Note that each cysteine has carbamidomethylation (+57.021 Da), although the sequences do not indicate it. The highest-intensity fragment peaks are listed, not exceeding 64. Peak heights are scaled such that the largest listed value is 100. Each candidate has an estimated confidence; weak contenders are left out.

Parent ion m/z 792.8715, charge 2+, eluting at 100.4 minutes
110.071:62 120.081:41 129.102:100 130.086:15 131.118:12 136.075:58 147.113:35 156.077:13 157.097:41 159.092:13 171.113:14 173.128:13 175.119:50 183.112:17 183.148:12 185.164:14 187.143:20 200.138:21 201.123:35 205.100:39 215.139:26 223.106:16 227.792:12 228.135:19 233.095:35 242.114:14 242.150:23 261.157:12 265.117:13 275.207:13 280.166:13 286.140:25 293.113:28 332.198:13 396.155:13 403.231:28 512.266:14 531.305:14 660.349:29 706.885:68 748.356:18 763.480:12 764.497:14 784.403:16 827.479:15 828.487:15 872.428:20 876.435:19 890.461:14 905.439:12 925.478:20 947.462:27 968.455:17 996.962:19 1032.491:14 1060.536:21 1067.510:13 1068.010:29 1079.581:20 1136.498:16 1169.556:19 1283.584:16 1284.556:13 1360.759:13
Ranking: {"TMYELACDVVAANK": 0.99}
PTMs: only the fixed ones; Theoretical neutral mass: 1583.7324 Da; Precursor mass error: -2.5 ppm; Share of listed intensity explained: 30%; Cleavages seen: 9 of 13; Protein match: Protein arginine N-methyltransferase 9 (Prmt9, Q3U3W5); Species: Mus musculus; Order not shown by the fragments: T1-M2, C7-V10
Peaks accounted for:
y1	147.113
y2	261.157
y3	332.198
y4	403.231
y8	876.435
y9	947.462
y10	1060.536
b2	233.095
b3	396.155
y1-18	129.102
y1-17	130.086
a2	205.100
int VAA	242.150
Imm-Y	136.075

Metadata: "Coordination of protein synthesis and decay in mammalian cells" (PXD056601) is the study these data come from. Organism: Mus musculus. Protease used: trypsin. The measurements used Orbitrap Exploris 480 as the mass spectrometer and HCD for fragmentation.